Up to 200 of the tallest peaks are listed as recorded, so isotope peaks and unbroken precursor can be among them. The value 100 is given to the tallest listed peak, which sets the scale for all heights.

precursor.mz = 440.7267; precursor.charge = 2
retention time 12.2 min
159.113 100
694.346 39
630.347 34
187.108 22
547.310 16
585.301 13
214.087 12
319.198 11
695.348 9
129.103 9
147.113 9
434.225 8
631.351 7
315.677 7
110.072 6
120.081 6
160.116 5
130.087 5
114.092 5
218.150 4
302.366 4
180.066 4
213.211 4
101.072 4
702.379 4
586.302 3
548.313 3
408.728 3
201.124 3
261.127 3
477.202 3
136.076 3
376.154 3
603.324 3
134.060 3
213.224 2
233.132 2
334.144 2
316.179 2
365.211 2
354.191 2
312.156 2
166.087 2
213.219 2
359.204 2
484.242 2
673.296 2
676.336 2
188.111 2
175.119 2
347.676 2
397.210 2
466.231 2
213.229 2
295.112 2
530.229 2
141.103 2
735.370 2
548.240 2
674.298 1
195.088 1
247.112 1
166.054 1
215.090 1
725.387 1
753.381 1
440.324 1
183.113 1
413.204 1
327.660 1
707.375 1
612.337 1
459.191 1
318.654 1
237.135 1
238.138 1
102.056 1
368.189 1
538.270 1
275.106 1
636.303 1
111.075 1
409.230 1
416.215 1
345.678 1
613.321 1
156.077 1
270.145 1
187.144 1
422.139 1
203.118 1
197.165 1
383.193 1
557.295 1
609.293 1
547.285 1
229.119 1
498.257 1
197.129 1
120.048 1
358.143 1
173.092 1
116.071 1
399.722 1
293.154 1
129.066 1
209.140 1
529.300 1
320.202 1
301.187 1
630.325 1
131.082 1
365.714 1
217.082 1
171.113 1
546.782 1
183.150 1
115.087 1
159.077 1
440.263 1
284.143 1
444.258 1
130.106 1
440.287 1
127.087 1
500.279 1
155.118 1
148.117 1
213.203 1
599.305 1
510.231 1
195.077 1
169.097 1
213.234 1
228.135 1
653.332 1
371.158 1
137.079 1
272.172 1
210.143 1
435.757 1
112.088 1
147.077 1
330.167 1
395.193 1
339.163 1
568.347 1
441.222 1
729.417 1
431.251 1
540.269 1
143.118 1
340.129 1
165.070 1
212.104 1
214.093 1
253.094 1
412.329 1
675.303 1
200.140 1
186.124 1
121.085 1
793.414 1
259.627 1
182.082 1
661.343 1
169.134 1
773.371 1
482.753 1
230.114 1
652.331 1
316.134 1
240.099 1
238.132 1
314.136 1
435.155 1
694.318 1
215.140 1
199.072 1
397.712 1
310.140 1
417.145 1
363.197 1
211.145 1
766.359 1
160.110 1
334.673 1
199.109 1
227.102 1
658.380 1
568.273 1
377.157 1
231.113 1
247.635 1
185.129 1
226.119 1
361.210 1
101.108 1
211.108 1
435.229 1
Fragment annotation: 147.113 y1 | 218.150 y2 | 319.198 y3 | 434.225 y4 | 547.310 y5 | 694.346 y6 | 347.676 y6++ | 793.414 y7 | 397.210 y7++ | 187.108 b2 | 334.144 b3 | 129.103 y1-H2O | 130.087 y1-NH3 | 200.140 y2-H2O | 201.124 y2-NH3 | 301.187 y3-H2O | 416.215 y4-H2O | 529.300 y5-H2O | 630.347 y6-CH4SO | 676.336 y6-H2O | 315.677 y6-CH4SO++ | 339.163 y6-NH3++ | 729.417 y7-CH4SO | 365.211 y7-CH4SO++ | 169.097 b2-H2O | 270.145 b3-CH4SO | 316.134 b3-H2O | 498.257 b5-CH4SO | 599.305 b6-CH4SO | 159.113 a2 | 408.728 prec-CH4SO++ | 173.092 int TA | 199.072 int DT-H2O | 217.082 int DT | 229.119 int LD | 233.132 int M[Oxidation]L-CO | 247.112 int VM[Oxidation] | 261.127 int M[Oxidation]L | 312.156 int LDT-H2O | 330.167 int LDT | 376.154 int M[Oxidation]LD | 477.202 int M[Oxidation]LDT | 101.108 imm. K | 130.106 y1-H2O isotope | 148.117 y1 isotope | 160.116 a2 isotope | 188.111 b2 isotope | 316.179 y6-CH4SO++ isotope | 320.202 y3 isotope | 365.714 y7-CH4SO++ isotope | 377.157 int M[Oxidation]LD isotope | 397.712 y7++ isotope | 409.230 prec-CH4SO++ isotope | 435.229 y4 isotope | 548.313 y5 isotope | 631.351 y6-CH4SO isotope | 695.348 y6 isotope
Top hit: SVM[Oxidation]LDTAK [confident]
Modified residues: oxidation on M3; Calculated mass: 879.4372 Da; Share of listed intensity explained: 66%; Cleavages seen: 7 of 7; Precursor neutral mass: 879.439 Da

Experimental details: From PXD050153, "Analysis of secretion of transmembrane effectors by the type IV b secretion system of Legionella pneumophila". Origin (species): Legionella pneumophila. Protein digestion was performed with trypsin. Acquisition details: instrument Q Exactive, fragmentation HCD.